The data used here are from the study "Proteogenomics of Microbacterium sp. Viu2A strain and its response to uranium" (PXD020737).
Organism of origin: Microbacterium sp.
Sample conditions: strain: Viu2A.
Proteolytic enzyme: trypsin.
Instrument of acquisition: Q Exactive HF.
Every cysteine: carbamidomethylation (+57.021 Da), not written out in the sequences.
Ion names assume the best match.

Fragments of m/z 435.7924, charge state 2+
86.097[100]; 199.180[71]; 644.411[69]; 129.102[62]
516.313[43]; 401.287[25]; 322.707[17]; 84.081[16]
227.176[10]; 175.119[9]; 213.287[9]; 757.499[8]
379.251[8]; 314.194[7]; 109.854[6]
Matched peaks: y1 +R 175.119, y3 +LL 401.287, y4 +D 516.313, y5 +K 644.411, y5 2+ 322.707, y6 +L 757.499, y6 2+ 379.251, b2 +LL 227.176, y5-NH3 2+ 314.194, a2 199.180, immonium K-NH3 84.081, immonium L/I 86.097
Suggested sequence: LLKDLLR, very strong
Modifications: none; Theoretical neutral mass: 869.5698 Da; Mass error: +0.5 ppm; Explained intensity: 83%; Cleavages seen: 5 of 6; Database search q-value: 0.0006; Neutral mass: 869.570 Da; Residues whose order the peaks leave open: none